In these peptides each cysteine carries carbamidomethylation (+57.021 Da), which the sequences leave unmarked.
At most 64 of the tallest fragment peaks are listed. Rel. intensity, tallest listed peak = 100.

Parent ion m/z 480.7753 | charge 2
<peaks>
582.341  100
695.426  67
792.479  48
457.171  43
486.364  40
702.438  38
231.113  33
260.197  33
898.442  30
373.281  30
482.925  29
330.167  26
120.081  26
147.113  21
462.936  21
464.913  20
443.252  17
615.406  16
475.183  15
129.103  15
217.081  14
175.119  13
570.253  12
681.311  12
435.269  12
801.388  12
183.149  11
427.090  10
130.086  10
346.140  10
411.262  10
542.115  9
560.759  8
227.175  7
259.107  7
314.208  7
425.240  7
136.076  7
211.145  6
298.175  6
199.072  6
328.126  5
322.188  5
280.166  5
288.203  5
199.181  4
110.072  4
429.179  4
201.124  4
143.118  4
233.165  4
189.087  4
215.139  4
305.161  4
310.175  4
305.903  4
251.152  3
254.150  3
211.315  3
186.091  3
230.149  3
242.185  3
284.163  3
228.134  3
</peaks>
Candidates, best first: {"(pyro)-QFSELLIK": "99%"}
Chemical formula: C46H73N9O13; Theoretical neutral mass: 959.5328 Da; Error: +3.4 ppm; Explained intensity: 42%; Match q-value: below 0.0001; From protein: Putative hydrolase family or acyltransferase family,related protein (BN1205_109460, B6KVV5)
Identified fragments: 120.081 (imm F), 129.103 (y1-H2O), 130.086 (y1-NH3), 147.113 (y1), 231.113 (a2), 242.185 (y2-H2O), 259.107 (b2), 260.197 (y2), 328.126 (b3-H2O), 330.167 (int(SEL)), 346.140 (b3), 373.281 (y3), 443.252 (int(SELL)), 457.171 (b4-H2O), 475.183 (b4), 486.364 (y4), 570.253 (b5-H2O), 615.406 (y5), 702.438 (y6)

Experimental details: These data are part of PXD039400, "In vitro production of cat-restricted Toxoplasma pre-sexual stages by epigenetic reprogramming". Organisms in this study: Homo sapiens and Toxoplasma gondii RH. Sample conditions: strain: RH AP2XII-1 mAID / AP2XI-2 mAID; material: infected human foreskin fibroblast cells; genotype: AP2XII-1 and AP2XI-2 conditional double knockdown (auxin-inducible degron); treatment: indole-3-acetic acid (AP2 depletion); time: 48 h; medium: DMEM with 10% fetal bovine serum. Digestion of the proteins employed trypsin. The instrument used was Q Exactive HF.